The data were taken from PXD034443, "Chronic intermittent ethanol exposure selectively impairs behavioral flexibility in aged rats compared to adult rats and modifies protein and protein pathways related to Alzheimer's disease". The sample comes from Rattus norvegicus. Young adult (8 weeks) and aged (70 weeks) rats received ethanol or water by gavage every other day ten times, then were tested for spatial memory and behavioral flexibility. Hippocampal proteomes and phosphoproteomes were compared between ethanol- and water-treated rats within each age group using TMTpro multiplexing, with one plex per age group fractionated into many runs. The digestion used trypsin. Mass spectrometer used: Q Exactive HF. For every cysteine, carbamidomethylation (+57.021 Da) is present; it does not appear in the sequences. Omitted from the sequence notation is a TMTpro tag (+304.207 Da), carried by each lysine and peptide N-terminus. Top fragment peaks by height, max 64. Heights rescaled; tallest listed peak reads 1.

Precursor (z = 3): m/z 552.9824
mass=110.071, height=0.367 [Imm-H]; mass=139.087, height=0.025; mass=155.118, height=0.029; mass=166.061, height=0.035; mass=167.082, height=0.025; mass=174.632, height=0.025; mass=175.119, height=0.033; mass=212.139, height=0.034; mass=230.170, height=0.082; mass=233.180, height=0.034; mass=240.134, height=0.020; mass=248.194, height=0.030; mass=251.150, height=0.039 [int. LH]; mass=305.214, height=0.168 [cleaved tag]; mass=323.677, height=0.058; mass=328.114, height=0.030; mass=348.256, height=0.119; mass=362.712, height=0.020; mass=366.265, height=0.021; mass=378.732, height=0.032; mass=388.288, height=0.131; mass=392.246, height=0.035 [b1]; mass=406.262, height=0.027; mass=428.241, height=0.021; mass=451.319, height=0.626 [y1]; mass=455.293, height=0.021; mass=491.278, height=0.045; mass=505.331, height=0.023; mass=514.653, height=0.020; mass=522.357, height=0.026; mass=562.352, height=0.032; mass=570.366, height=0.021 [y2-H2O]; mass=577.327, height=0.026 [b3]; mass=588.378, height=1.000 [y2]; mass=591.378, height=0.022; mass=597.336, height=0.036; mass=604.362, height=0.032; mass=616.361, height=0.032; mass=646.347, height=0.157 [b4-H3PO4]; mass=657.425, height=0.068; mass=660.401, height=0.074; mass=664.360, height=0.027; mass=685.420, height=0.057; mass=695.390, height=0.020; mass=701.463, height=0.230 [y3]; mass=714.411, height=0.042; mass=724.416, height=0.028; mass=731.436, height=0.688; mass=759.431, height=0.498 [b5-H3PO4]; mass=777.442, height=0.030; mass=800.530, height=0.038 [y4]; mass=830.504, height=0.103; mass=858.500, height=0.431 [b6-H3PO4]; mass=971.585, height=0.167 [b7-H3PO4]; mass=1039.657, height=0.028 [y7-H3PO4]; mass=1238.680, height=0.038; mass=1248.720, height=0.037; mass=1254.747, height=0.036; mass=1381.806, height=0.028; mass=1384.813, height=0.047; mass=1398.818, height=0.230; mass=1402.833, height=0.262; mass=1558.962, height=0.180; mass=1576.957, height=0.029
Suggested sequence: SQGS[Phospho]LVLHK - 99%
Modified residues: phosphorylation on S4; Intensity explained: 55%; Cleavages seen: 6 of 8; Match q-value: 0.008; Source protein: Ras-related protein Ral-B (Ralb, P36860); Residues: 8-16; Organism: Rattus norvegicus